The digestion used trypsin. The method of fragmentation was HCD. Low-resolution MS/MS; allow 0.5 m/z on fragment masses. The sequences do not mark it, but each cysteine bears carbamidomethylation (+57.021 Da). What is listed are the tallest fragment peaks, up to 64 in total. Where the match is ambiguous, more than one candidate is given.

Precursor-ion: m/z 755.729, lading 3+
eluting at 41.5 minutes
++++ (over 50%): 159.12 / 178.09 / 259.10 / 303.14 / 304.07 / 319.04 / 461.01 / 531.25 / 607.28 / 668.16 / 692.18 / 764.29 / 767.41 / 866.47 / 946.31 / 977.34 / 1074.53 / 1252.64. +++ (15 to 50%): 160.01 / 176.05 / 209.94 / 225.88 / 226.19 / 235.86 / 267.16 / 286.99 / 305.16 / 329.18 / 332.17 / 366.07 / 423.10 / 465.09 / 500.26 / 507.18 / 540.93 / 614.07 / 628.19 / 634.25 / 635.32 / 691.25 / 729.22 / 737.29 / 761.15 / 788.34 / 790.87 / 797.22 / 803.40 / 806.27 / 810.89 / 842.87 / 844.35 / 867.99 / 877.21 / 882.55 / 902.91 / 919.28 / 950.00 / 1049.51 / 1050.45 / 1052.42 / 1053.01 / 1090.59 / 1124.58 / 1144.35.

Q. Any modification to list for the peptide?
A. No.

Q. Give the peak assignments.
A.
mz,ion
304.07,y(2) +ER
531.25,y(4) +QV
767.41,y(6) +VH
866.47,y(7) +V
1052.42,y(9) +SV
1252.64,y(11) +EA
788.34,b(7)
507.18,b(9)(2+) +PQ
607.28,b(11)(2+) +EA
867.99,b(16)(2+)
159.12,a(2)

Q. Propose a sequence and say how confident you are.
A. VSVHVEHPQEASVVVHQVER
Conf.: confident